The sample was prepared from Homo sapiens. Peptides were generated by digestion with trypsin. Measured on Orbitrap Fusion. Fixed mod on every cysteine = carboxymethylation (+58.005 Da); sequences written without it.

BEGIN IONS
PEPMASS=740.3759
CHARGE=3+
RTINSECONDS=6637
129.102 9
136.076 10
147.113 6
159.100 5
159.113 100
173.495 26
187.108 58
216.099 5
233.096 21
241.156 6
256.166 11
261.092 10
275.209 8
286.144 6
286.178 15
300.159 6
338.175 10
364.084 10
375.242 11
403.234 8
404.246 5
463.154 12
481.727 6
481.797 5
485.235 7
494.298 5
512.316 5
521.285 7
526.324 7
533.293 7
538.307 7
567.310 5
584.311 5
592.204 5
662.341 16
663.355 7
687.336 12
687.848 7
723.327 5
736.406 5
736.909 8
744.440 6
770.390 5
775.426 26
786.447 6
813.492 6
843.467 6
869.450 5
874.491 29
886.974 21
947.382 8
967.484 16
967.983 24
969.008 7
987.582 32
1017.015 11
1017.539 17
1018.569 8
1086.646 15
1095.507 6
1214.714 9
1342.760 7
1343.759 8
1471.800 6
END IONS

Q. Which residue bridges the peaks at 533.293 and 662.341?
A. Spacing 129.048 -> glutamate (E), residue mass 129.043.

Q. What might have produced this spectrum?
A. SVVCSDVEQQVIVIEEEKK - high

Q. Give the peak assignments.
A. 129.102 -> y1-H2O, 147.113 -> y1, 159.113 -> a2, 187.108 -> b2, 233.096 -> internal-VC-CO, 261.092 -> internal-VC, 275.209 -> y2, 286.178 -> b3, 364.084 -> internal-CSD, 404.246 -> y3, 463.154 -> internal-VCSD, 485.235 -> internal-VEQQ, 494.298 -> y8^2+, 533.293 -> y4, 662.341 -> y5, 736.406 -> y12^2+, 736.909 -> y12^2+ 13C, 775.426 -> y6, 843.467 -> y14^2+, 874.491 -> y7, 886.974 -> y15^2+, 967.484 -> y16^2+, 967.983 -> y16^2+ 13C, 987.582 -> y8, 1017.015 -> y17^2+, 1086.646 -> y9, 1214.714 -> y10, 1342.760 -> y11, 1343.759 -> y11 13C, 1471.800 -> y12

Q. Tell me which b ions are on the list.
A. b2 and b3.

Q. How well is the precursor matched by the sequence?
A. Referenced to the computed m/z of 740.3752, the error is +0.9 ppm.

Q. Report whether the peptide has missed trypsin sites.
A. The chain stayed uncut after K18, which makes 1.

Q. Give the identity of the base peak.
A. The identity of the m/z 159.113 peak is a2: the first 2 residues (SV), charge 1+, minus CO.